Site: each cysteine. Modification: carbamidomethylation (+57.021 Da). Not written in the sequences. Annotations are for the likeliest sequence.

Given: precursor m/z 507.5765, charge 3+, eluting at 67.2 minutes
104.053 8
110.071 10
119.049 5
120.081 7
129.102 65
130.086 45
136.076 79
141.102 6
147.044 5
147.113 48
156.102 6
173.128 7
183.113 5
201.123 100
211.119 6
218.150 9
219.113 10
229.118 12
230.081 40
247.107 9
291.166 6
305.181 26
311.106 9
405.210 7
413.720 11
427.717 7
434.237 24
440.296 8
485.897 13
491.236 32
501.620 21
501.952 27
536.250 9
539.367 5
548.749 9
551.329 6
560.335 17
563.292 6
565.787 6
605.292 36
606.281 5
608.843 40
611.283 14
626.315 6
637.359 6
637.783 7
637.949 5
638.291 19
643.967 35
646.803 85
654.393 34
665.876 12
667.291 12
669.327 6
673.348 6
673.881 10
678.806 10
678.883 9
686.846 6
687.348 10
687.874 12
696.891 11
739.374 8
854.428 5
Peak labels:
147.113	y1
291.166	y3
405.210	y4
536.250	y5
667.291	y6
611.283	y10 2+
646.803	y11 2+
229.118	b2
854.428	b7
427.717	b7 2+
129.102	y1-H2O
130.086	y1-NH3
638.291	y11-NH3 2+
678.806	b12-H2O 2+
201.123	a2
104.053	imm M
110.071	imm H
120.081	imm F
Candidates, best first:
  DIANRFHMMNGSK, 99%
Chemical formula: C63H101N21O19S2
Theoretical neutral mass: 1519.7024 Da
Precursor mass error: +3.5 ppm
Cleavages seen: 7 of 12
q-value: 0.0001
Organism: Homo sapiens
Precursor neutral mass: 1519.708 Da

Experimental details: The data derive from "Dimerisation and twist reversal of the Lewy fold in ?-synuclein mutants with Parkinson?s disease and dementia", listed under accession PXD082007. Sample source (organism): Homo sapiens. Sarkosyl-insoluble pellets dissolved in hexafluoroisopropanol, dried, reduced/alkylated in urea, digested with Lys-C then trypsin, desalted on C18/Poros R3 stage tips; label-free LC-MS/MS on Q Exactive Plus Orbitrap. Experimental condition: material: brain; extract: sarkosyl-insoluble fraction; method: label-free LC-MS/MS, Q Exactive Plus. Proteolysis was carried out with trypsin. Tandem mass spectra were obtained by HCD.